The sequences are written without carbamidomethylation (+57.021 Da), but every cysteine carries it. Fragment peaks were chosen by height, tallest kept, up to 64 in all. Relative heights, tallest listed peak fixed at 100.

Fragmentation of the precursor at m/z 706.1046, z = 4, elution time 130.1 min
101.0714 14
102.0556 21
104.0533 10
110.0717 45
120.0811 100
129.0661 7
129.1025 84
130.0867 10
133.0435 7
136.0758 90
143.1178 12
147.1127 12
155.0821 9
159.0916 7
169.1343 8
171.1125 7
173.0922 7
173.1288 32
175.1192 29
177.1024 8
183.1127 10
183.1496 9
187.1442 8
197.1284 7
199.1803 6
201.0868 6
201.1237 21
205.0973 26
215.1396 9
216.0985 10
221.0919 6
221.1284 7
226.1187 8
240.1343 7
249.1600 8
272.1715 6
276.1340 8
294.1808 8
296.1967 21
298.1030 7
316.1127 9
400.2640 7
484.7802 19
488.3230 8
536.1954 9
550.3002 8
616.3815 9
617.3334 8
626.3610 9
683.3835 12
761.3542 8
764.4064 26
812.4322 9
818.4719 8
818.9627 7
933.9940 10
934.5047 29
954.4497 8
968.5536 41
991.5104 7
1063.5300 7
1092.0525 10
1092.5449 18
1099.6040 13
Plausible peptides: {"FGASLYGGSDCALARLELQEGPEKPR": "99%"}
Intensity explained: 41% | Observed mass: 2820.389 Da | Order not fixed by the main ion series: F1-G2, S4-Y6, G8-S9, C11-A12, L13-Q19, P22-E23
Ions assigned: 101.07 is Q immonium; 102.06 is E immonium; 120.08 is F immonium; 133.04 is C(cam) immonium; 136.08 is Y immonium; 175.12 is y1; 177.10 is a2; 205.10 is b2; 216.10 is int GAS; 272.17 is y2; 276.13 is b3; 400.26 is y3; 626.36 is y5; 683.38 is y6; 812.43 is y7; 818.47 is y14²⁺; 933.99 is y16²⁺; 991.51 is y17²⁺; 1063.53 is y19²⁺; 1092.05 is y20²⁺; 1092.54 is y20²⁺ M+1

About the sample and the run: Sample origin: Homo sapiens. Digestion was done with trypsin. Precursor fragmentation: HCD.